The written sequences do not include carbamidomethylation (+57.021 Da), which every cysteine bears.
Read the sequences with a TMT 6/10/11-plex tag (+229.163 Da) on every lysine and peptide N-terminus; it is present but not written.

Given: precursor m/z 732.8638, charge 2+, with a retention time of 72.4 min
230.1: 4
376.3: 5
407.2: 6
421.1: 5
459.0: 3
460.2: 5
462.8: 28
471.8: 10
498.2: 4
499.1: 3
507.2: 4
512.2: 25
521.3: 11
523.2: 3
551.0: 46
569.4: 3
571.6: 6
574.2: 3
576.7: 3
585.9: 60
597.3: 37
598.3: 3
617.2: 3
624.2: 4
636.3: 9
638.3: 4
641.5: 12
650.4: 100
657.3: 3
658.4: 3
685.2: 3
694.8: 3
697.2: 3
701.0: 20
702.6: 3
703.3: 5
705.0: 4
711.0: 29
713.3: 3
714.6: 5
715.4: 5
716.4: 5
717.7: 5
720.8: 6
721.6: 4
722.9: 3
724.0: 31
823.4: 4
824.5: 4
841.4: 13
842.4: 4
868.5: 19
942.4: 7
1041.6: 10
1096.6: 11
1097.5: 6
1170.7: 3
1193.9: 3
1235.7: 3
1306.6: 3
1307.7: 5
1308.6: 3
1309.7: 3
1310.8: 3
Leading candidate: TEHPFTVEEF
Confidence: 0.99
Theoretical neutral mass: 1463.7136 Da; Precursor error: -0.3 ppm; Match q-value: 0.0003; Observed mass: 1463.713 Da; Termini: one end was not made by the enzyme
Peak labels:
650.4: b(9)++
585.9: b(8)++
597.3: b(3)
724.0: precursor-H2O++
462.8: b(6)-H2O++
512.2: b(7)-H2O++
868.5: y(7)
841.4: b(5)
641.5: b(9)-H2O++
521.3: b(7)++
1041.6: b(7)
471.8: b(6)++
942.4: b(6)
460.2: b(2)
624.2: y(5)
823.4: b(5)-H2O
842.4: b(5) isotope
523.2: y(4)
598.3: b(3) isotope
1170.7: b(8)
569.4: a(3)

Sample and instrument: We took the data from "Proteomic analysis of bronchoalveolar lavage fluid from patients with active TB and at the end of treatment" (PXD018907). This sample is of Homo sapiens origin. The sample: material: bronchoalveolar lavage fluid supernatant; mixed groups: active TB pretreatment and end of treatment in one TMT set; extract: albumin and IgG depleted, C18 StageTip fractionated peptides; fraction: fraction 4. The peptides come from proteins digested with trypsin. Acquired on Orbitrap Fusion Lumos with CID. Fragment masses are of low resolution, good to about 0.5 m/z.